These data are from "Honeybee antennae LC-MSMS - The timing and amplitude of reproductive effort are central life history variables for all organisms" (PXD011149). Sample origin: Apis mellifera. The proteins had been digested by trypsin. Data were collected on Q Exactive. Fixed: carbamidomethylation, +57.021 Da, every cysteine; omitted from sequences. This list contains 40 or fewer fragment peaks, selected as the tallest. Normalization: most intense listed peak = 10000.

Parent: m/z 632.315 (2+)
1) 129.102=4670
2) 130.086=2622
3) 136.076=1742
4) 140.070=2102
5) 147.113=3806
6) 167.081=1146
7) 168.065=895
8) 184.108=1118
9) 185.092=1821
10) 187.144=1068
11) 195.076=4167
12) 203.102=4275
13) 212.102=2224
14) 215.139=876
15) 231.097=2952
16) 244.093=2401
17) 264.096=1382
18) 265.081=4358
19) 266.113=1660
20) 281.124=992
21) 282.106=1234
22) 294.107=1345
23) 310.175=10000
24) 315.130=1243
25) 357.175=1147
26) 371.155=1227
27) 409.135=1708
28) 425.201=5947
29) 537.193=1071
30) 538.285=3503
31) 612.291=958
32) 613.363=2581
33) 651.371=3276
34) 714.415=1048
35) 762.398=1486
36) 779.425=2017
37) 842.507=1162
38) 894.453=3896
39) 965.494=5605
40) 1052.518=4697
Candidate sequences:
1. NPSADQLIDYK (0.99)
Intensity explained: 71%; Bond coverage: 9 of 10; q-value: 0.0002; Protein's organism: Apis mellifera
Assignments:
129.10,y1-H2O
130.09,y1-NH3
136.08,Imm-Y
147.11,y1
167.08,internal PS-H2O
184.11,a2
185.09,internal PS
195.08,b2-NH3
212.10,b2
244.09,internal DQ
281.12,b3-H2O
282.11,b3-NH3
310.18,y2
315.13,internal ADQ
357.18,internal DQL
371.16,internal PSAD
425.20,y3
538.29,y4
651.37,y5
762.40,y6-NH3
779.43,y6
894.45,y7
965.49,y8
1052.52,y9